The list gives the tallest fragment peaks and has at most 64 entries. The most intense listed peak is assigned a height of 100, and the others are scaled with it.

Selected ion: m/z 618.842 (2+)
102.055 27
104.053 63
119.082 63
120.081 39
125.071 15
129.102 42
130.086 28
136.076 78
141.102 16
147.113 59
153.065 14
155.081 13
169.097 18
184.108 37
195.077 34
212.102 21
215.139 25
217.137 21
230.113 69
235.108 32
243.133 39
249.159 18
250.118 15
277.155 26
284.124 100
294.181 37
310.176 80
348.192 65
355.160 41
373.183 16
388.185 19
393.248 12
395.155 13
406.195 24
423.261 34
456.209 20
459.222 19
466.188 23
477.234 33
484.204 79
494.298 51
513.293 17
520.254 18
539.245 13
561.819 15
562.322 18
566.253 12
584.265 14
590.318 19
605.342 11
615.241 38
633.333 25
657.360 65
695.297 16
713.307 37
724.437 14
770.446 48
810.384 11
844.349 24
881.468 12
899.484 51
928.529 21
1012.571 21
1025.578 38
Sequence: NPPGFAFLVFK [almost certain, 99%]
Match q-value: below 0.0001; Protein: RRM domain-containing protein (DPMN_032866, A0A9D4M7G0); Protein positions: 47-57; Precursor neutral mass: 1235.669 Da; Residues the ladder does not order: G4-F5, A6-L8
Assignments: y1 147.113 | y1-H2O 129.102 | Imm-F 120.081 | y9 1025.578 | y2 294.181 | a2 184.108 | b2-NH3 195.077 | y1-NH3 130.086 | y2-NH3 277.155 | y8 928.529 | b2 212.102 | y10^2 iso1 562.322 | y9^2 513.293 | y10^2 561.819 | y6 724.437 | y3 393.248
Likely interfering peptide: TQPADAEMLEIYALYK (3+, m/z 619.31): b2 230.113 | y2 310.176 | y3 423.261 | y4 494.298 | b6 584.265 | y5 657.360 | b7 713.307 | y6 770.446 | b8 844.349 | y7 899.484 | y8 1012.571

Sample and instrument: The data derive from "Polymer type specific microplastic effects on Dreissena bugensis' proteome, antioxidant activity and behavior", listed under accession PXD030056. Organism(s): Dreissena rostriformis bugensis. Quagga mussels (Dreissena bugensis) were exposed for nine days to microplastic particles of polyamide, polyethylene terephthalate, polystyrene or polylactic acid, or to ground mussel shell as a natural particle control. Behaviour, antioxidant enzyme activity and the digestive gland proteome were compared between exposure groups. The sample: material: digestive gland. The proteins had been digested by trypsin. Instrument: Q Exactive HF-X.